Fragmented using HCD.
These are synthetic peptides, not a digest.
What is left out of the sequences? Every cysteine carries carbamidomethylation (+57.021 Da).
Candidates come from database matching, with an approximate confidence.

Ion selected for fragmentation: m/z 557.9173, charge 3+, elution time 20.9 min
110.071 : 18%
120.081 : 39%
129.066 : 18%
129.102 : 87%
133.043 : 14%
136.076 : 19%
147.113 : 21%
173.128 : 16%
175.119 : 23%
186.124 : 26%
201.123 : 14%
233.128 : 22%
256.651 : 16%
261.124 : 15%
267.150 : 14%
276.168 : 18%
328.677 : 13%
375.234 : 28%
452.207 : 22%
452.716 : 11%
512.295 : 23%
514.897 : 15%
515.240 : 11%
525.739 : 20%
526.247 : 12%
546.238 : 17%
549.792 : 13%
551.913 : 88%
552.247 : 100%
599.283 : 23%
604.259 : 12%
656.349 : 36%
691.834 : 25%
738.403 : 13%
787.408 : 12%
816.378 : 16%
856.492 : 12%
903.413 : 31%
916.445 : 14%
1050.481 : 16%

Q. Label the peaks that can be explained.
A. 110.071 -> imm(H), 120.081 -> imm(F), 133.043 -> imm(C(cam)), 173.128 -> int. VT-CO, 175.119 -> y1, 186.124 -> int. GK, 201.123 -> int. VT, 256.651 -> y4 2+, 276.168 -> y2, 328.677 -> y6 2+, 375.234 -> y3, 452.207 -> y8 2+, 512.295 -> y4, 525.739 -> y9 2+, 551.913 -> precursor-H2O 3+, 552.247 -> precursor-NH3 3+, 599.283 -> y10 2+, 604.259 -> b5-H2O, 656.349 -> y6, 691.834 -> y12 2+, 816.378 -> y7, 903.413 -> y8, 1050.481 -> y9

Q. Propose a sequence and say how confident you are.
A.
#1 ECGKFFSCGSHVTR, probability 99%

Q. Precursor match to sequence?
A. Using the theoretical m/z of 557.9171, one obtains an error of +0.4 ppm.

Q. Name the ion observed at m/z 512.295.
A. Peak m/z 512.295 -> y4: the last 4 residues (HVTR), charge 1+.

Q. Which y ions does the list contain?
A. y1, y2, y3, y4, y6, y7, y8, y9, y10 and y12.